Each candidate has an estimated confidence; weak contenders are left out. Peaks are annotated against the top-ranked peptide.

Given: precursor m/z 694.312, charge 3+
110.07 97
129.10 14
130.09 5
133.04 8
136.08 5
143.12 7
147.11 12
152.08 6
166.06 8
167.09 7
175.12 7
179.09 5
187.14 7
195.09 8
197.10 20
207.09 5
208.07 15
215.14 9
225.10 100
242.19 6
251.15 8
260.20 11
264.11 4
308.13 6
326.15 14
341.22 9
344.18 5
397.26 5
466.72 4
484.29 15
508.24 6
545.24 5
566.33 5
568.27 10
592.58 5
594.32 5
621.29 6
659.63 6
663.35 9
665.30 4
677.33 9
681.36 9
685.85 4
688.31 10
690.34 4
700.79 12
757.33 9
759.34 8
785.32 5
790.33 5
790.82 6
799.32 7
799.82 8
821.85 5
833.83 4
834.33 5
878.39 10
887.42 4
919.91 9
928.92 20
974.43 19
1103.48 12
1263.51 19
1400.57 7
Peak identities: 147.11 y1 +K, 260.20 y2 +L, 397.26 y3 +H, 484.29 y4 +S, 759.34 y6 +C[Carbamidomethyl]D, 974.43 y8 +SQ, 1103.48 y9 +E, 1263.51 y10 +C[Carbamidomethyl], 1400.57 y11 +H, 700.79 y11^2, 757.33 y12^2 +L, 821.85 y13^2 +E, 878.39 y14^2 +L, 928.92 y15^2 +T, 665.30 y16^3 +H, 225.10 b2 +SH, 326.15 b3 +T, 568.27 b5 +LE, 681.36 b6 +L, 799.32 b13^2, 129.10 y1-H2O, 130.09 y1-NH3, 242.19 y2-H2O, 919.91 y15-H2O^2, 207.09 b2-H2O, 308.13 b3-H2O, 663.35 b6-H2O, 545.24 b9-H2O^2, 790.82 b13-NH3^2, 833.83 b14-H2O^2, 197.10 a2, 688.31 p-H2O^3, 187.14 int. TL-CO, 215.14 int. TL, 251.15 int. LH, 344.18 int. TLE, 110.07 immonium H, 133.04 immonium C(cam), 799.82 b13^2+i, 834.33 b14-H2O^2+i
Likeliest peptide: SHTLELHC[Carbamidomethyl]ESQC[Carbamidomethyl]DSHLK
Chance of being right: 99%
Alternatives: none close
Mods: carbamidomethylation on C8 and carbamidomethylation on C12
Molecular formula: C84H133N27O31S2
Share of listed intensity explained: 79%
Bond coverage: 14 of 16
From protein: Neural cell adhesion molecule L1-like protein (CHL1, A0A3Q1NDP4)
Neutral mass: 2079.914 Da
Order not shown by the fragments: S10-Q11, C12-D13

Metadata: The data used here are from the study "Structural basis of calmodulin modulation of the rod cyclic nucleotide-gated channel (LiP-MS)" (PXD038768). The sample was sourced from Bos taurus. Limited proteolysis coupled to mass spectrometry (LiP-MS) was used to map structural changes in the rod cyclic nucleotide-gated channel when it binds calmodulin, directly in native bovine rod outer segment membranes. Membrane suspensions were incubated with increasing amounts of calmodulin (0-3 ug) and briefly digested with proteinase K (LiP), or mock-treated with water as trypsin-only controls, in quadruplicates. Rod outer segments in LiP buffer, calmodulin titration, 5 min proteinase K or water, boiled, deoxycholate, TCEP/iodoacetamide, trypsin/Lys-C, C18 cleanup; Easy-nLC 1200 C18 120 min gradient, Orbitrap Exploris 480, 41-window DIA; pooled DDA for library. Conditions of this sample: material: rod outer segment membranes. The protease here was trypsin. Data were collected with HCD fragmentation on Orbitrap Exploris 480.